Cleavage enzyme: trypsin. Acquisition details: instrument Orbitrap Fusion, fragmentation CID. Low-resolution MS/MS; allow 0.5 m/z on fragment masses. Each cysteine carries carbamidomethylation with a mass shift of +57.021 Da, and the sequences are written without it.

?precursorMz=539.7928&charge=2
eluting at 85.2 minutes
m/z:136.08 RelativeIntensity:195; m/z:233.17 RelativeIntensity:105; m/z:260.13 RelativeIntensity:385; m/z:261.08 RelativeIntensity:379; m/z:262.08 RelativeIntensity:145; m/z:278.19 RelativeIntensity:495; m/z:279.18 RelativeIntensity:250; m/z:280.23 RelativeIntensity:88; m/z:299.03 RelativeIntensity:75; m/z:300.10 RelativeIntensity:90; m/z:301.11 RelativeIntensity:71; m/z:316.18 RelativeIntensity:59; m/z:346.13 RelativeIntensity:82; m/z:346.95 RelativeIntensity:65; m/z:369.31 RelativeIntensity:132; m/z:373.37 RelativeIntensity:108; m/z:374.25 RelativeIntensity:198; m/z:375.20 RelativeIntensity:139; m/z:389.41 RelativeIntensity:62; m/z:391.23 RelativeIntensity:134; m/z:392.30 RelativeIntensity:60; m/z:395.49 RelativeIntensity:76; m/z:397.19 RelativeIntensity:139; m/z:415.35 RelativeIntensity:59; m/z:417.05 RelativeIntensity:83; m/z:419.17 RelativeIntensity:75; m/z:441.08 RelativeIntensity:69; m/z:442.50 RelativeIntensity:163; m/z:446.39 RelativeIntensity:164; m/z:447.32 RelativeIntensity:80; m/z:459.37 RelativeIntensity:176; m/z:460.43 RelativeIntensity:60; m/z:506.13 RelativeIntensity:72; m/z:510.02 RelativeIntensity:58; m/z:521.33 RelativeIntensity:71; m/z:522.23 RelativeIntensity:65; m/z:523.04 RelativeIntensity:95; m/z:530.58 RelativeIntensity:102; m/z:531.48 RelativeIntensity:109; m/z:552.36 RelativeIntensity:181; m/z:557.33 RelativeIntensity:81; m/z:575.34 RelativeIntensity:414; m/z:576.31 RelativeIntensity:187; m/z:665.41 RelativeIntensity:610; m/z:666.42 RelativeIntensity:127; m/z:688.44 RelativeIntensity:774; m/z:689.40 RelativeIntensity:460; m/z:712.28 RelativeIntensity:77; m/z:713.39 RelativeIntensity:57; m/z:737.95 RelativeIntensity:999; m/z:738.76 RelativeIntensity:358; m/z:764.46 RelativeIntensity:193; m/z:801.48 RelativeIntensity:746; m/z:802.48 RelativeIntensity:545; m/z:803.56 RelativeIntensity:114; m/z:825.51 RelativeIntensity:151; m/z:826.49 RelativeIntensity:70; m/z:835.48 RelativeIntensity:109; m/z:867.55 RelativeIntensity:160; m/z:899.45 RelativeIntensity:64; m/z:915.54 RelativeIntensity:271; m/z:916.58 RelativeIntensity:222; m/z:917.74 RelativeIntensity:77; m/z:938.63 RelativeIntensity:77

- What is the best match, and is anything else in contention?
  YNILEGLEK (prob. 0.95)

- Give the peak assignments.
  260.13,b2-H2O
278.19,b2
374.25,b3-NH3
389.41,y3
391.23,b3
446.39,y4
557.33,y5-H2O
575.34,y5
576.31,y5 M+1
688.44,y6
801.48,y7
915.54,y8

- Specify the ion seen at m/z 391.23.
  For m/z 391.23, the assignment is b3: the first 3 residues (YNI), charge 1+.